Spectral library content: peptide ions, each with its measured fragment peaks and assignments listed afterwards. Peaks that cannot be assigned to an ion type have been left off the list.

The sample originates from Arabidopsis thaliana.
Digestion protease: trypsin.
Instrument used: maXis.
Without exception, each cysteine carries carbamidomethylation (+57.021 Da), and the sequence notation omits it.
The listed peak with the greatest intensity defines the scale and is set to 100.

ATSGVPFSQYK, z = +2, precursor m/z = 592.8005
244.13 7 int(SGV)
299.13 14 b4-H2O
310.18 5 y2
317.14 6 b4
385.20 9 y6²⁺
421.21 7 y3-NH3
460.22 13 int(PFSQ)
508.24 6 y4-NH3
525.27 13 y4
769.39 100 y6
925.47 5 y8
1012.50 7 y9
Assignment confidence: 99%

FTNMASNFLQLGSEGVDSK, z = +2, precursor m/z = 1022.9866
349.17 24 y3
494.21 19 b4
505.26 15 y5
721.34 25 y7
778.36 100 y8
891.44 43 y9
913.38 18 b8
1132.59 33 y11
1267.61 17 b11
1279.64 31 y12
1480.72 33 y14
1551.78 17 y15
Assignment confidence: 99%

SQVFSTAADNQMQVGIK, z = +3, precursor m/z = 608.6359
216.10 62 b2
244.13 47 int(TAA)
298.13 32 b3-NH3
315.17 60 b3
317.22 35 y3
416.28 56 y4
462.24 30 b4
527.32 19 y5-NH3
544.35 28 y5
579.29 18 y11-NH3²⁺
675.39 100 y6
803.44 20 y7
1032.52 20 y9
Assignment confidence: 99%

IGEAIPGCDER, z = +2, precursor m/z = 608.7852
258.11 6 int(GEA)
304.16 9 y2
343.20 6 a4
371.19 18 b4
405.11 4 int(CDE)
636.24 4 y5
716.27 6 y6-NH3
733.29 100 y6
846.37 4 y7
917.41 8 y8
1046.45 4 y9
Assignment confidence: 99%

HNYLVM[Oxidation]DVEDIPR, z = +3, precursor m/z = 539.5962
252.11 9 b2
255.15 16 y2-NH3
263.07 13 int(M[Oxidation]D)
272.17 13 y2
344.15 4 int(DVE)
362.14 8 int(VM[Oxidation]D)
385.25 46 y3
397.16 13 b3-H2O
415.17 29 b3
500.28 38 y4
528.25 45 b4
599.33 11 a5
611.31 14 y5-H2O
627.32 53 b5
629.32 100 y5
711.37 4 y6-NH3
728.39 22 y6
774.36 7 b6
825.39 12 b7-CH4SO
843.42 26 y7
889.39 16 b7
926.45 7 y8-CH4SO
Assignment confidence: 99%